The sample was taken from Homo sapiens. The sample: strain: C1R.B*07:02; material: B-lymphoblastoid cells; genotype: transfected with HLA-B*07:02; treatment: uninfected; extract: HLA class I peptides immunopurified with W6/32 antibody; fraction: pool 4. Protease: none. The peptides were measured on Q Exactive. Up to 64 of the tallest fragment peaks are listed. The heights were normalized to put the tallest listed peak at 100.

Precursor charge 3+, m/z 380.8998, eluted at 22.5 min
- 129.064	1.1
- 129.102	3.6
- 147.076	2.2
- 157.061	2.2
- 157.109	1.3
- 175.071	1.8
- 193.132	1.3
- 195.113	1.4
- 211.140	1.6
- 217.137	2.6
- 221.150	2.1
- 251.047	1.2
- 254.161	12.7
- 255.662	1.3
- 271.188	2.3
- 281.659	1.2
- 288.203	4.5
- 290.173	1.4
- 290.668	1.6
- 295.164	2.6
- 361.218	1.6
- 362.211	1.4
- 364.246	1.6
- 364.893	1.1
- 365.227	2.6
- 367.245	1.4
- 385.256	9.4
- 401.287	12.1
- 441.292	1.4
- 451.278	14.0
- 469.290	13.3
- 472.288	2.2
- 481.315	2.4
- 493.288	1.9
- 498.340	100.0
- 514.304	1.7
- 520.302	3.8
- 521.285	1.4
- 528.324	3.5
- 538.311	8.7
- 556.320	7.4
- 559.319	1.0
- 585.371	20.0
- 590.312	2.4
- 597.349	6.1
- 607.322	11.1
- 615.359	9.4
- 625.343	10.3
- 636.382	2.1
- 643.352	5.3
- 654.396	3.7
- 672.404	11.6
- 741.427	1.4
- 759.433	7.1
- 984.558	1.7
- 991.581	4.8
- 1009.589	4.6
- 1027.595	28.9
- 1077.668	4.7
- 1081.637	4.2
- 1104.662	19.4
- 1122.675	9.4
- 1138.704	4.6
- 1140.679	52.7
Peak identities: 498.340 [y4], 1140.679 [precursor], 585.371 [y5], 451.278 [b4-H2O], 469.290 [b4], 254.161 [b2], 401.287 [y3], 672.404 [y6], 625.343 [b6-H2O], 615.359 [a6], 538.311 [b5-H2O], 556.320 [b5], 759.433 [y7], 643.352 [b6], 991.581 [b9-H2O], 1009.589 [b9], 288.203 [y2], 654.396 [y6-H2O], 528.324 [a5], 365.227 [b3-NH3], 481.315 [y4-NH3], 157.061 [int. SS-H2O], 147.076 [int. SS-CO], 175.071 [int. SS], 364.246 [b3-H2O], 441.292 [a4], 367.245 [int. PIR], 741.427 [y7-H2O]
First choice: RPKSSSPIRL (prob. 99%)
Formula: C49H89N17O14
Matched intensity: 69%
Bonds covered: 8 of 9
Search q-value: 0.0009
Neutral mass: 1139.678 Da